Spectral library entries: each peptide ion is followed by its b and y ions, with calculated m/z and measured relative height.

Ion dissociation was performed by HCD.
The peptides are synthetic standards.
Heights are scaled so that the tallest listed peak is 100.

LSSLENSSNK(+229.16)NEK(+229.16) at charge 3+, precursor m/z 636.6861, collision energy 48
376.2757|100 "y1"
201.1234|76 "b2"
619.3613|61 "y3"
589.3507|46 "y6 2+"
505.3183|44 "y2"
632.8667|40 "y7 2+"
689.8882|36 "y8 2+"
488.8132|28 "y4 2+"
545.8347|28 "y5 2+"
754.4095|22 "y9 2+"
288.1554|15 "b3"

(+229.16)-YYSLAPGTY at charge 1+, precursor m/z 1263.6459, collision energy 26
827.4501|100 "b5"
756.4130|30 "b4"
643.3289|9 "b3"
1082.5720|7 "b8"
556.2969|6 "b2"
393.2336|4 "b1"
437.2031|4 "y4"
981.5243|4 "b7"
924.5028|2 "b6"
508.2402|1 "y5"

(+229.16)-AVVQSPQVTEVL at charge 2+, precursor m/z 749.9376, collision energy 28
714.4348|100 "b5"
627.4027|47 "b4"
939.5461|47 "b7"
1038.6145|39 "b8"
231.1703|20 "y2"
1268.7048|17 "b10"
499.3441|16 "b3"
400.2757|11 "b2"
1139.6622|11 "b9"
785.4404|5 "y7"
132.1019|4 "y1"
301.2073|2 "b1"
360.2129|1 "y3"

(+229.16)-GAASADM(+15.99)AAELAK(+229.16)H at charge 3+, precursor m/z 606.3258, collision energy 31
584.3718|100 "y3"
156.0768|86 "y1"
702.3620|69 "b6"
513.3347|68 "y2"
831.4503|68 "b13 2+"
697.4558|53 "y4"
826.4984|45 "y5"
349.2315|38 "y4 2+"
292.6895|26 "y3 2+"
920.4345|23 "b8"
449.2714|22 "y6 2+"
897.5355|22 "y6"
849.3974|21 "b7"
413.7528|19 "y5 2+"
587.3350|18 "b5"
1120.5142|18 "b10"
484.7899|14 "y7 2+"
257.1710|13 "y2 2+"
558.3077|12 "y8 2+"
991.4716|10 "b9"
968.5726|8 "y7"
615.8211|4 "y9 2+"
1233.5983|3 "b11"

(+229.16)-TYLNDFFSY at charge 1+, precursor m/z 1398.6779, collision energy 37
836.4351|100 "b5"
494.2812|57 "b2"
331.2179|50 "b1"
607.3653|26 "b3"
721.4082|19 "b4"
983.5035|13 "b6"
1130.5720|3 "b7"
269.1132|1 "y2"
1217.6040|1 "b8"

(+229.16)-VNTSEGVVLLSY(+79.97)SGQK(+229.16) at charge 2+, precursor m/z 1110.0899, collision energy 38
376.2757|100 "y1"
329.2386|46 "b1"
916.4937|46 "b7"
817.4253|45 "b6"
648.3878|29 "y4"
1015.5621|29 "b8"
978.4495|28 "y6"
443.2816|27 "b2"
561.3558|27 "y3"
544.3292|23 "b3"
760.4039|21 "b5"
1128.6462|18 "b9"
631.3613|17 "b4"
504.3343|15 "y2"
1091.5336|12 "y7"
1204.6177|11 "y8"
891.4175|9 "y5"
1303.6860|9 "y9"
1328.7623|6 "b11"

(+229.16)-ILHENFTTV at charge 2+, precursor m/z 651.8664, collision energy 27
492.2792|100 "b6 2+"
542.8030|88 "b7 2+"
418.7450|63 "b5 2+"
593.3269|32 "b8 2+"
219.1339|16 "y2"
722.4398|14 "b4"
836.4828|10 "b5"
983.5512|10 "b6"
593.3973|9 "b3"
361.7236|8 "b4 2+"
456.3383|8 "b2"
320.1816|7 "y3"
1084.5989|4 "b7"
343.2543|3 "b1"
467.2500|3 "y4"
581.2930|2 "y5"
847.3945|1 "y7"

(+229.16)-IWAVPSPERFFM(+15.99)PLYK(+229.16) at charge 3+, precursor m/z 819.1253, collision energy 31
699.4391|100 "b4"
343.2543|86 "b1"
878.9683|75 "y12 2+"
600.3707|55 "b3"
1057.0608|50 "y15 2+"
749.4759|46 "y4"
529.3336|29 "b2"
376.2757|24 "y1"
896.5113|24 "y5"
964.0211|18 "y14 2+"
539.3391|16 "y2"
633.3638|15 "b9 2+"
673.8782|14 "y8 2+"
883.5239|12 "b6"
928.5026|11 "y13 2+"
1109.6193|11 "b8"
853.9500|9 "b12 2+"
375.2416|6 "y4 2+"
780.4323|6 "b11 2+"
1043.5797|6 "y6"
1190.6481|6 "y7"
1040.5500|5 "b15 2+"
652.4232|4 "y3"
706.8980|4 "b10 2+"
959.0184|4 "b14 2+"
830.4420|3 "y11 2+"
980.5767|3 "b7"
448.7593|2 "y5 2+"

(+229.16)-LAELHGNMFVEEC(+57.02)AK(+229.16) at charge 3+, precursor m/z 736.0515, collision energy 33
482.7743|100 "b7 2+"
736.3861|70 "y4"
548.2946|50 "b8 2+"
865.4287|35 "y5"
656.4180|26 "b4"
964.4971|25 "y6"
607.3435|24 "y3"
621.8287|22 "b9 2+"
543.3340|19 "b3"
425.7528|18 "b6 2+"
671.3630|17 "b10 2+"
447.3128|15 "y2"
376.2757|14 "y1"
397.2421|14 "b5 2+"
1111.5656|11 "y7"
793.4769|8 "b5"
343.2543|5 "b1"
1242.6503|5 "b9"
1095.5818|4 "b8"
800.4056|3 "b12 2+"
850.4984|3 "b6"
1413.6704|3 "y10"
414.2914|2 "b2"

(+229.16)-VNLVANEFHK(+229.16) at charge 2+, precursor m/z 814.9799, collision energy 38
329.2386|100 "b1"
376.2757|97 "y1"
443.2816|90 "b2"
556.3656|89 "b3"
513.3347|73 "y2"
655.4340|63 "b4"
660.4031|45 "y3"
974.5257|41 "y6"
969.5566|37 "b7"
726.4711|33 "b5"
903.4886|22 "y5"
840.5141|21 "b6"
1073.5941|21 "y7"
1116.6251|21 "b8"
1300.7211|19 "y9"
789.4457|17 "y4"
1253.6840|11 "b9"
1186.6782|8 "y8"

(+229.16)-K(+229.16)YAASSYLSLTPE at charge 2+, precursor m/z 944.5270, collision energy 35
245.1132|100 "y2"
615.3502|64 "b7 2+"
715.4082|51 "b9 2+"
671.8922|50 "b8 2+"
533.8185|47 "b6 2+"
346.1609|13 "y3"
587.4281|10 "b1"
1066.6298|6 "b6"
821.5286|5 "b3"
892.5657|5 "b4"
1229.6930|5 "b7"
750.4915|4 "b2"
771.9503|4 "b10 2+"
979.5977|4 "b5"
148.0604|3 "y1"
1342.7771|3 "b8"
1429.8091|3 "b9"

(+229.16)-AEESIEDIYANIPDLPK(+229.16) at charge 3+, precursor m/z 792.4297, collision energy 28
798.4922|100 "y5"
473.3285|37 "y2"
1003.4781|29 "b7"
1116.5623|25 "b8"
399.7498|19 "y5 2+"
559.2925|16 "b3"
586.4125|15 "y3"
759.4086|7 "b5"
1464.7056|6 "b11"
701.4395|4 "y4"
888.4512|4 "b6"
1279.6255|4 "b9"
1350.6626|4 "b10"
376.2757|3 "y1"
646.3245|3 "b4"
1025.6193|3 "y7"
1577.7897|3 "b12"
293.7099|2 "y3 2+"
456.2918|2 "y6 2+"
911.5764|2 "y6"
1096.6564|1 "y8"